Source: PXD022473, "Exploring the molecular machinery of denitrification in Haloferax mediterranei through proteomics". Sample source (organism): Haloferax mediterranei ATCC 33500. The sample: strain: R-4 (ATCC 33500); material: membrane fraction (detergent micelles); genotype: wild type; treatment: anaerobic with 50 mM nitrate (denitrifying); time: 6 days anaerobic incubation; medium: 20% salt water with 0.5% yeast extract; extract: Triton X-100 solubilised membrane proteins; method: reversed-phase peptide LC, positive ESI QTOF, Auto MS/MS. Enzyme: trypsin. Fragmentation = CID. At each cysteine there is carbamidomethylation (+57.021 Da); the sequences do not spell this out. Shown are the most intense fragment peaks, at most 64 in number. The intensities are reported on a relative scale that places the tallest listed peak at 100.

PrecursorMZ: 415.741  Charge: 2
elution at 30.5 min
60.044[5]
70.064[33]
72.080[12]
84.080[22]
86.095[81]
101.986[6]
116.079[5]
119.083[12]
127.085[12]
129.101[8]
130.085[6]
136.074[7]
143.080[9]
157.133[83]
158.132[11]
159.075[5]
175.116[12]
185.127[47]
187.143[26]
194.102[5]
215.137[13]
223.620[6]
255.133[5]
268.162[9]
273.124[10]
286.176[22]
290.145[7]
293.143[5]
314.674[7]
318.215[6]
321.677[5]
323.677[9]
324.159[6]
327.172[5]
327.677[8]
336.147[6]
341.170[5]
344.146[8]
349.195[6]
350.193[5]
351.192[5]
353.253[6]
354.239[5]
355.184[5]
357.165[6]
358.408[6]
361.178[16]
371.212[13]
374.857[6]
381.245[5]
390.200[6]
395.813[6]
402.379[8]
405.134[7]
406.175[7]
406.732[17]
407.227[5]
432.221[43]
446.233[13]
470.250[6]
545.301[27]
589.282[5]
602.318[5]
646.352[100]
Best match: AITLAADR
Posterior probability: 99%
Mods: none
Molecular formula: C35H63N11O12
Explained intensity: 63%
Bonds covered: 6 of 7
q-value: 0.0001
Source protein: Acetyl-CoA acetyltransferase (yqeF, I3RAB8)
Location: 94-101
Measured neutral mass: 829.467 Da
Interpreted peaks: 646.352 y6+ | 157.133 a2+ | 86.095 imm L/I | 185.127 b2+ | 432.221 y4+ | 545.301 y5+ | 187.143 internal IT-CO | 286.176 b3+ | 406.732 p-H2O++ | 361.178 y3+ | 371.212 y7-H2O++ | 215.137 internal IT | 175.116 y1+ | 273.124 y2-NH3+ | 143.080 internal AA | 323.677 y6++ | 268.162 b3-H2O+ | 314.674 y6-H2O++ | 290.145 y2+ | 407.227 p-NH3++ | 381.245 b4-H2O+